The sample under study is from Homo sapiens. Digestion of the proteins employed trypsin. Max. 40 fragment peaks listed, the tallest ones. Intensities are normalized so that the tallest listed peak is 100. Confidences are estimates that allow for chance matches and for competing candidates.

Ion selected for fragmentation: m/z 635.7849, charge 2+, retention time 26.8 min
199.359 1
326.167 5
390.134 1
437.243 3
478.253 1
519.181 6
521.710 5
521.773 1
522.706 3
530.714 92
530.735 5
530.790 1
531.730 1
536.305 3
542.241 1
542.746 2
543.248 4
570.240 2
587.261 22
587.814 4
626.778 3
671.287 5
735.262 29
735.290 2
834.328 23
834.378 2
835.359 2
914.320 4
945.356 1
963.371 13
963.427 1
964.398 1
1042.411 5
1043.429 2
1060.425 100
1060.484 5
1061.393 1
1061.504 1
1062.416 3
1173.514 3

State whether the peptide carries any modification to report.
Yes, the following: phosphorylation on Y9.

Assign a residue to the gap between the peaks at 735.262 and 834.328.
The distance between the peaks is 99.066, which fits the residue mass of valine (V), 99.068.

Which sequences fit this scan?
PLPEVTDEY(+79.97)K (99%)

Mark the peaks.
| m/z | ion |
|---|---|
| 437.243 | b4 |
| 519.181 | y3 |
| 521.710 | y8-H2O++ |
| 530.714 | y8++ |
| 536.305 | b5 |
| 587.261 | y9++ |
| 626.778 | p-H2O++ |
| 671.287 | internal PEVTDE |
| 735.262 | y5 |
| 834.328 | y6 |
| 945.356 | y7-H2O |
| 963.371 | y7 |
| 1042.411 | y8-H2O |
| 1060.425 | y8 |
| 1173.514 | y9 |

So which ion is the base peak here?
The signal at m/z 1060.425 corresponds to y8, namely the last 8 residues (PEVTDEYK), charge 1+.

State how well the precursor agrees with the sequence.
The theoretical value, m/z 635.7838, yields a relative error of +1.8 ppm.

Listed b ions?
b4 and b5.

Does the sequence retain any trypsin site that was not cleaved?
Zero missed sites.